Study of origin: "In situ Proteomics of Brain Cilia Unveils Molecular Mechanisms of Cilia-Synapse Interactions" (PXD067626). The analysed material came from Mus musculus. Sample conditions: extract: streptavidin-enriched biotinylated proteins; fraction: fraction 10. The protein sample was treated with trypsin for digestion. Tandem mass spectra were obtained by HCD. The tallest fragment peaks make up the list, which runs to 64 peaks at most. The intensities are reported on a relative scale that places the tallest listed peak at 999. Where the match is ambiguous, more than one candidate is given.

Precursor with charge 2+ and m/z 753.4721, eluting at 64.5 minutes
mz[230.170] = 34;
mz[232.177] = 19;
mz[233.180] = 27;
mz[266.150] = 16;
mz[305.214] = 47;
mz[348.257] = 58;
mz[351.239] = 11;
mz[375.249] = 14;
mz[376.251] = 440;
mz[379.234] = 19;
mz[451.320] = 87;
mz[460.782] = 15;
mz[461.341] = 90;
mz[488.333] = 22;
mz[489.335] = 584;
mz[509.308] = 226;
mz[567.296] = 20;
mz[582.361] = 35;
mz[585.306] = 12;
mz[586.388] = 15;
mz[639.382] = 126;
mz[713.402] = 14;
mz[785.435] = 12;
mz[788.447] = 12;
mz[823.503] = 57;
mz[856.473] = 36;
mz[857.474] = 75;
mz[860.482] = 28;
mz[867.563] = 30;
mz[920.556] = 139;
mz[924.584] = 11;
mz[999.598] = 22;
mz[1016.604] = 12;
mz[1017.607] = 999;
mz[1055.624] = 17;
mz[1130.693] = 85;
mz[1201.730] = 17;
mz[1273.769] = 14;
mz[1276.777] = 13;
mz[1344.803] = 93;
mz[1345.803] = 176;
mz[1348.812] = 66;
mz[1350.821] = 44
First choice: (+304.21)-AIPPALGMK(+304.21)
Assignment confidence: 0.99
Also possible: none found
Modified residues: a TMTpro tag on the N-terminus and a TMTpro tag on K9
Molecular formula: C57[13C]14H122N12[15N]4O16S
Monoisotopic mass: 1504.9297 Da
Mass error: -0.0 ppm
Measured neutral mass: 1504.930 Da
Cleavage: one end was not made by the enzyme
Residues whose order the peaks leave open: A5-L6
Annotated peaks: y7+ = 1017.607, b2+ = 489.335, b1+ = 376.251, y7++ = 509.308, y6+ = 920.556, y3+ = 639.382, a2+ = 461.341, y1+ = 451.320, y8+ = 1130.693, a1+ = 348.257, y5+ = 823.503, cleaved tag = 305.214, y2+ = 582.361, b6+ = 867.563, int PPALGM = 567.296, int IPPA = 379.234, b8+ = 1055.624, int PPA = 266.150, b3+ = 586.388, y6++ = 460.782, b7+ = 924.584